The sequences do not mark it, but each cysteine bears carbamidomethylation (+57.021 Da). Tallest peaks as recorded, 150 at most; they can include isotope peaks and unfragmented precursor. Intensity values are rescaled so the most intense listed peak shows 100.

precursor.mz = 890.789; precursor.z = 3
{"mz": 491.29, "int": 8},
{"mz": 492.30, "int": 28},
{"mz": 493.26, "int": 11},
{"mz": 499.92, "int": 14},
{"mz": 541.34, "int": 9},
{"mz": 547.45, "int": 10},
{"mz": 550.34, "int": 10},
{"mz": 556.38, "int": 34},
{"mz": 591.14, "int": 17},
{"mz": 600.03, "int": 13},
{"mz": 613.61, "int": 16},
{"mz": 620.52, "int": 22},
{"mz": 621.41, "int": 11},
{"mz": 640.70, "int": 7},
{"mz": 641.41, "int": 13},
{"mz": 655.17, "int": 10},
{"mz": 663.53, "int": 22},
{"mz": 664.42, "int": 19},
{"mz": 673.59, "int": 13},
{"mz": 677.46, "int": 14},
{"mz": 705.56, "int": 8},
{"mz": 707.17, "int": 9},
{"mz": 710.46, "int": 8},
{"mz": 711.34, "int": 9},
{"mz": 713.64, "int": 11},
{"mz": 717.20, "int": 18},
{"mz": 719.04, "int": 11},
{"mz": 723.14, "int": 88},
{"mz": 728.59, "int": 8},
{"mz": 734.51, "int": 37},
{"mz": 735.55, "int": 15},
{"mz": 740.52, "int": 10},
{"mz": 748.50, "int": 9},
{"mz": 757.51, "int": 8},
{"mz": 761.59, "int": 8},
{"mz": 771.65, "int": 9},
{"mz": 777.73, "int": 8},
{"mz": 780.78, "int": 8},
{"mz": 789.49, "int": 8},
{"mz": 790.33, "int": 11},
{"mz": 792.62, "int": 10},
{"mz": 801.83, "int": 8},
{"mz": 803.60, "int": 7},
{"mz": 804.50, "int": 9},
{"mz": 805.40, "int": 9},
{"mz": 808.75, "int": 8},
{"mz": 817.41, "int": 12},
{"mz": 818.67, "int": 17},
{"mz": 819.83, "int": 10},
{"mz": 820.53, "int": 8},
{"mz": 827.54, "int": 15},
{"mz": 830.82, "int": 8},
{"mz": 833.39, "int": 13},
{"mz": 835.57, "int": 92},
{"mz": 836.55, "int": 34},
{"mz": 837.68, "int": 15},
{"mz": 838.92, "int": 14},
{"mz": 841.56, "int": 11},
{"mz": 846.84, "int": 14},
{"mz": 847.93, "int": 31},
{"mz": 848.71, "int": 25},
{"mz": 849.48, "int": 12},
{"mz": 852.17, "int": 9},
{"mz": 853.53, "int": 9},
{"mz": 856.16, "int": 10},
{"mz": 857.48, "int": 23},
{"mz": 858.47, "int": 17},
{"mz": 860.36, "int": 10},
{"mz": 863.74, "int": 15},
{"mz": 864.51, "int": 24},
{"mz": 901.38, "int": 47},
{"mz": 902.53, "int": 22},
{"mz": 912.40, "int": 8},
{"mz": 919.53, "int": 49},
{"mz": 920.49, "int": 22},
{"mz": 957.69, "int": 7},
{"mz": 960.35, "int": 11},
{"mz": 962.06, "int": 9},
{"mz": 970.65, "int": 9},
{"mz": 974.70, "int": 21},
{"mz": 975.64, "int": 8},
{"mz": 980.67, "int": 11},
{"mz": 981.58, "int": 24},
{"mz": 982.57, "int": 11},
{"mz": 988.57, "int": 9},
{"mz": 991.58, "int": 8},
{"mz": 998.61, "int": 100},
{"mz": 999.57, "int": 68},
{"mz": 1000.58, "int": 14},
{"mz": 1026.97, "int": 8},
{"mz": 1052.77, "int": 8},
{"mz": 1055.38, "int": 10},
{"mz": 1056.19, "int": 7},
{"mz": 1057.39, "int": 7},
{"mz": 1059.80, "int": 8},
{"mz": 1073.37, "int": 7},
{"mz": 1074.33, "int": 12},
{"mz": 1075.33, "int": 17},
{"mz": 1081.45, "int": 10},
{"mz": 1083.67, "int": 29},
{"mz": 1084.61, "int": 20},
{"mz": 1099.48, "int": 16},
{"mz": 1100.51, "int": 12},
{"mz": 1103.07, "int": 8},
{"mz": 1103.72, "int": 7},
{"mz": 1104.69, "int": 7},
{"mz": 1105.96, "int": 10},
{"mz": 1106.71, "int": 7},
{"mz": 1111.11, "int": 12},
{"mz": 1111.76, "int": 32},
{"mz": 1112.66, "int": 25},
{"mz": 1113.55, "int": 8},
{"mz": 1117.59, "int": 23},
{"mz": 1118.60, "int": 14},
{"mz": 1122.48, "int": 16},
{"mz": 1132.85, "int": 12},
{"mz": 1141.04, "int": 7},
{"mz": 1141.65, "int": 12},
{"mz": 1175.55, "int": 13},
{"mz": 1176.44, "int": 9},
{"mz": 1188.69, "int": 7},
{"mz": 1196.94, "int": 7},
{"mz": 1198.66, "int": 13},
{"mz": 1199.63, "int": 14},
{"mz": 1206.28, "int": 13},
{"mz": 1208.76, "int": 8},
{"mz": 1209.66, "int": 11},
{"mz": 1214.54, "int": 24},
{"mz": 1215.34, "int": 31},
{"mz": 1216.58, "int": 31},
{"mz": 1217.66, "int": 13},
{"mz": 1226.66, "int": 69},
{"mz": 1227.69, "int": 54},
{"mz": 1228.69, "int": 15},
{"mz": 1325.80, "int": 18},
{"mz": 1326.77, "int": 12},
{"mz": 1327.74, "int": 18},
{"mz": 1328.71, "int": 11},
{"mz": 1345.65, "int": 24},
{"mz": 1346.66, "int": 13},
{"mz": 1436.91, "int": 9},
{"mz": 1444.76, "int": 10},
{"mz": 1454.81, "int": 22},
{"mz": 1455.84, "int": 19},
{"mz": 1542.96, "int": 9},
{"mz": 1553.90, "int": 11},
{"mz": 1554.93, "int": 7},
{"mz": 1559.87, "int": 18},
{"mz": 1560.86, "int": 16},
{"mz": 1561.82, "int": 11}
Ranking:
1. EIFDSRGNPTVEVDLYTNKGLFR: 99%
Modifications: none | Matched intensity: 51% | Bonds covered: 16 of 22 | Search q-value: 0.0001 | Measured neutral mass: 2669.345 Da | Order not fixed by the main ion series: I2-F3, S5-R6, P9-T10, G20-R23
Fragment assignments: y4 (492.30), y5 (620.52), y6 (734.51), y7 (835.57), y8 (998.61), y9 (1111.76), y9^2 (556.38), y10 (1226.66), y11 (1325.80), y11^2 (663.53), y12 (1454.81), y13 (1553.90), y17^2 (962.06), y19^2 (1083.67), y20^2 (1141.04), y22^3 (847.93), b6 (748.50), b7 (805.40), b8 (919.53), b10 (1117.59), b11 (1216.58), b12 (1345.65), b12^2 (673.59), b13 (1444.76), b13^2 (723.14), b14 (1559.87), y8-17 (981.58), y10-17 (1209.66), b8-18 (901.38), y4 iso1 (493.26), y5 iso1 (621.41), y6 iso1 (735.55), y7 iso1 (836.55), b8-18 iso1 (902.53), b8 iso1 (920.49), y8-17 iso1 (982.57), y8 iso1 (999.57), y9 iso1 (1112.66), b11 iso1 (1217.66), y10 iso1 (1227.69), y11 iso1 (1326.77), b12 iso1 (1346.66), y12 iso1 (1455.84), y13 iso1 (1554.93), b14 iso1 (1560.86)

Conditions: The analysed material came from Gallus gallus. The sample: material: spermatozoa. The protease used was trypsin. The peptides were measured on LTQ Orbitrap Velos. Fragment masses are of low resolution, good to about 0.5 m/z.